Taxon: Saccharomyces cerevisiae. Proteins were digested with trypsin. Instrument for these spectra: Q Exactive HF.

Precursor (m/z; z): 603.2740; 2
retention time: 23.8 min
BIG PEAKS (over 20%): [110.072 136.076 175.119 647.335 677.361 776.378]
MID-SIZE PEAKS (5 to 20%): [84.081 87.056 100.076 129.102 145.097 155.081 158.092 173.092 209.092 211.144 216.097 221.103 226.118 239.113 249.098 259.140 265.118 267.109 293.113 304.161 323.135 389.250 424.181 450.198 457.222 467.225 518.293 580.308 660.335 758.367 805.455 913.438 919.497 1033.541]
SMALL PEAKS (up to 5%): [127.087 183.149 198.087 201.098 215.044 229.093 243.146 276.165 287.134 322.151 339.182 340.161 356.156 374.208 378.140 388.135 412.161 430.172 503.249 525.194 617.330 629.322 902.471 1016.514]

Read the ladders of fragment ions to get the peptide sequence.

The precursor, m/z 603.2740 with charge state 2+, has neutral mass 1204.533 Da.

For the y series, read from the C-terminus and start from water plus a proton (19.018):
y1 175.119: +156.101 = R
y2 276.165: +101.046 = T
y3 389.250: +113.085 = L/I
y4 518.293: +129.043 = E
y5 647.335: +129.042 = E
y6 776.378: +129.043 = E
y7 913.438: +137.060 = H
From the end of the y ladder to the whole peptide (MH+): 292.10 = possibly E + Y

b-ion series, N-terminus onward, starting at 1.007 (a proton):
b2 293.113: +292.106 = possibly E + Y
b3 430.172: +137.059 = H

These singly charged ions give only part of the sequence: (292.106 Da)HEEELTR. Mass does not tell L from I, so L stands for either.

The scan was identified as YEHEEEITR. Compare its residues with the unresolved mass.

Gap 292.106 -> YE (292.106)
Its calculated mass is 1204.536 Da, and the precursor gives 1204.533.

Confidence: 99%
What each peak is:
H immonium	110.072
Y immonium	136.076
y1-NH3	158.092
y1	175.119
y2-NH3	259.140
a2	265.118
y2	276.165
b2	293.113
int EEE	388.135
y3	389.250
b3-H2O	412.161
b3	430.172
y7(2+)	457.222
y4	518.293
int EHEE	525.194
y5-H2O	629.322
y5	647.335
y6-H2O	758.367
y6	776.378
y7	913.438